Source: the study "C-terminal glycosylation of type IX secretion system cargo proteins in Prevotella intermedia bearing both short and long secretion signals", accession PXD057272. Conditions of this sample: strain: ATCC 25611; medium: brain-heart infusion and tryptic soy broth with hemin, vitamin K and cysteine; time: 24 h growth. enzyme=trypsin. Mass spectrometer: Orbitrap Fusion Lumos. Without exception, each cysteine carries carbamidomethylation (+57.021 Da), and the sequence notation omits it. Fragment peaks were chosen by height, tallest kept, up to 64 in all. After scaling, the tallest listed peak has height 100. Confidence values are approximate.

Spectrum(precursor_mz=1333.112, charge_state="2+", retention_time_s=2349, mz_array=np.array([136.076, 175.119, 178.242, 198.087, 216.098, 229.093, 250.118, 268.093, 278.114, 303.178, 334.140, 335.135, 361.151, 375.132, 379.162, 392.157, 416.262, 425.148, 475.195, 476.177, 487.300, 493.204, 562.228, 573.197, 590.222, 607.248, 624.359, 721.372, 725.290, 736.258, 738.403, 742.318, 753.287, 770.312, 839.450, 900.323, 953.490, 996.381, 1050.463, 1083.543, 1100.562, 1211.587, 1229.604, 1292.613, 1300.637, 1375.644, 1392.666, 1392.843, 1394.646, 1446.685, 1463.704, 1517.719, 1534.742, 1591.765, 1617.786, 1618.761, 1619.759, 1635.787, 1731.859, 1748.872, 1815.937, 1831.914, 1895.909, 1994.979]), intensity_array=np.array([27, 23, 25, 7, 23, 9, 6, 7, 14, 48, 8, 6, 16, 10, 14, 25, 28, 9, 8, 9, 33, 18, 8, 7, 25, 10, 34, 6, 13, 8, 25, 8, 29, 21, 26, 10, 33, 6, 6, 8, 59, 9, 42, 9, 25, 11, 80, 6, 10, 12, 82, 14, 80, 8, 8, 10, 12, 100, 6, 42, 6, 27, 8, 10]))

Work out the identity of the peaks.
175.12 is y1 +R, 303.18 is y3 +GA, 416.26 is y4 +I, 487.30 is y5 +A, 624.36 is y6 +H, 738.40 is y7 +N, 839.45 is y8 +T, 953.49 is y9 +N, 1100.56 is y10 +F, 1229.60 is y11 +E, 1392.67 is y12 +Y, 1463.70 is y13 +A, 1534.74 is y14 +A, 1635.79 is y15 +T, 1748.87 is y16 +L, 1895.91 is y17 +M[Oxidation], 216.10 is b2 +NT, 379.16 is b3 +Y, 493.20 is b4 +N, 607.25 is b5 +N, 770.31 is b6 +Y, 721.37 is y7-NH3, 1083.54 is y10-NH3, 1211.59 is y11-H2O, 1375.64 is y12-NH3, 1446.69 is y13-NH3, 1517.72 is y14-NH3, 1617.79 is y15-H2O, 1618.76 is y15-NH3, 1731.86 is y16-NH3, 1831.91 is y17-CH4SO, 1994.98 is y18-CH4SO, 198.09 is b2-H2O, 361.15 is b3-H2O, 475.20 is b4-H2O, 476.18 is b4-NH3, 590.22 is b5-NH3, 753.29 is b6-NH3, 900.32 is b7-NH3, 742.32 is a6, 229.09 is internal NN, 250.12 is internal YN-CO, 278.11 is internal YN, 392.16 is internal YNN, 425.15 is internal NYM[Oxidation], 136.08 is immonium Y, 1619.76 is y15-NH3+i

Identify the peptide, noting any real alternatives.
NTYNNYM[Oxidation]LTAAYEFNTNHAIGAR
Reliability: 99%

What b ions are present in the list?
b2, b3, b4, b5 and b6.

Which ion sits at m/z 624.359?
It is y6 at m/z 624.359: the last 6 residues (HAIGAR), charge 1+.

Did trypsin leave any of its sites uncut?
None present.

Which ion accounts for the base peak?
The signal at m/z 1635.787 is annotated y15: the last 15 residues (TAAYEFNTNHAIGAR), charge 1+.